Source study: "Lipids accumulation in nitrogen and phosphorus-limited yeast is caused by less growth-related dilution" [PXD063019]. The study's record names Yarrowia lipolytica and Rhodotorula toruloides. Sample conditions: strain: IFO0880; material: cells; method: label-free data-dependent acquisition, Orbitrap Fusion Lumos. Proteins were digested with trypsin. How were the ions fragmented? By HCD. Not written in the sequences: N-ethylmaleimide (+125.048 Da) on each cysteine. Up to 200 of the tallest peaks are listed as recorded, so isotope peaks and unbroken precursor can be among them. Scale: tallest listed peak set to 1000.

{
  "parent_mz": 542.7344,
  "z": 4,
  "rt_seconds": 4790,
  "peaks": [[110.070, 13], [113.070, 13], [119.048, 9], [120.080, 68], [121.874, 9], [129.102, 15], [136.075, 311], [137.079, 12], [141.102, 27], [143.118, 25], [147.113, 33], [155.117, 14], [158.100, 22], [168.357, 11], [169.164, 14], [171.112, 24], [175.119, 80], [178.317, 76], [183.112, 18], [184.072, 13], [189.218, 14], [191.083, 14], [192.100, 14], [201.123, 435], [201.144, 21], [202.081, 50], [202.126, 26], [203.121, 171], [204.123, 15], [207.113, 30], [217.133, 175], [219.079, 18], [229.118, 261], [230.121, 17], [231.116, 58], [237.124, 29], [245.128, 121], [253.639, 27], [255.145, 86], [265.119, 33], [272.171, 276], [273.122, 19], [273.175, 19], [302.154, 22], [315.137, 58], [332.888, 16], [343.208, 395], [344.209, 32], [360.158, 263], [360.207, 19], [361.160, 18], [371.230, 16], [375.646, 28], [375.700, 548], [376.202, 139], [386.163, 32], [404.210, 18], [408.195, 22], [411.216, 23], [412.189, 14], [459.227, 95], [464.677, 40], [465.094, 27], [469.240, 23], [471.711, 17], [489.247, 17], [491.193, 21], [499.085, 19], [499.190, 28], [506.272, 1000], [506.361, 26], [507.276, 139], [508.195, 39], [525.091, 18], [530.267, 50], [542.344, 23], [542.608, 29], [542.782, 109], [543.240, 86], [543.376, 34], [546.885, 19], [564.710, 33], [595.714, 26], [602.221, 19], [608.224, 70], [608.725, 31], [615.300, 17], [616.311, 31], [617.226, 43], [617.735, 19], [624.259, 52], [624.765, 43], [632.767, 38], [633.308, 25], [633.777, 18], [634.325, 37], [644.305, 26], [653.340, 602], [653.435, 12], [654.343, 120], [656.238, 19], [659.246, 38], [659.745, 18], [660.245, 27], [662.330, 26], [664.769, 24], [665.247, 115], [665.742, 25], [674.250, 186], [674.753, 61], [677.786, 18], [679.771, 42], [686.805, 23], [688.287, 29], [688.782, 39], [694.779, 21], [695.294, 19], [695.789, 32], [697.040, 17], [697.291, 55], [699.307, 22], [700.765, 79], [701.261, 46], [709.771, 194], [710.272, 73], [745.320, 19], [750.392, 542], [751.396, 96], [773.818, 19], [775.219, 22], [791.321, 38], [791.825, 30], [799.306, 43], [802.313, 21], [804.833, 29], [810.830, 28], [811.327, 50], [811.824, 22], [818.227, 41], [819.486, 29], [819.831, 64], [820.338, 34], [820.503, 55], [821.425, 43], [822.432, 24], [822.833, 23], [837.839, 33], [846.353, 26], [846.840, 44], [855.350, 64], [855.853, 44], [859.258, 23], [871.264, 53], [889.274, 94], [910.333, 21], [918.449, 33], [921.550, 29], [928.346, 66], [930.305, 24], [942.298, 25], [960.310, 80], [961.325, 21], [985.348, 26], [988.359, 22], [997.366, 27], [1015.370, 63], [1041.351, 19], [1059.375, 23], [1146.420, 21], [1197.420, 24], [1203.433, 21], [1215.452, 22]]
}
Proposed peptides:
1. DLMVAGGMESMSNAPFYAPR with an aluminium ion in place of three protons (+23.958 Da) (unlocalised) (0.90)
Fragment matches: 120.080 imm F, 136.075 imm Y, 137.079 imm Y 13C, 143.118 internal VA-CO, 171.112 internal VA, 175.119 y1+, 184.072 internal SN-H2O, 191.083 internal SM-CO, 201.123 a2+, 202.081 internal SN, 202.126 a2+ 13C, 203.121 internal MV-CO, 204.123 internal MV-CO 13C, 219.079 internal SM, 229.118 b2+, 230.121 b2+ 13C, 231.116 internal MV, 245.128 y4-NH3++, 253.639 y4++, 255.145 y2-NH3+, 272.171 y2+, 273.175 y2+ 13C, 302.154 internal MVA, 343.208 y3+, 344.209 y3+ 13C, 360.158 b3+, 361.160 b3+ 13C, 375.700 y6++, 376.202 y6++ 13C, 411.216 y7++, 459.227 b4+, 489.247 y4-NH3+, 506.272 y4+, 507.276 y4+ 13C, 530.267 b5+, 616.311 a7+, 644.305 b7+, 653.340 y5+, 654.343 y5+ 13C, 688.287 y12-H2O++, 688.782 y12-NH3++, 697.291 y12++, 750.392 y6+, 751.396 y6+ 13C, 791.321 y14++, 791.825 y14++ 13C, 810.830 y15-H2O++, 811.327 y15-NH3++, 811.824 y15-NH3++ 13C, 819.831 y15++, 820.338 y15++ 13C, 821.425 y7+, 822.432 y7+ 13C, 846.353 y16-H2O++, 846.840 y16-NH3++, 855.350 y16++, 855.853 y16++ 13C, 910.333 b9-H2O+, 918.449 y8-NH3+, 928.346 b9+, 997.366 b10-H2O+, 1015.370 b10+, 1146.420 b11+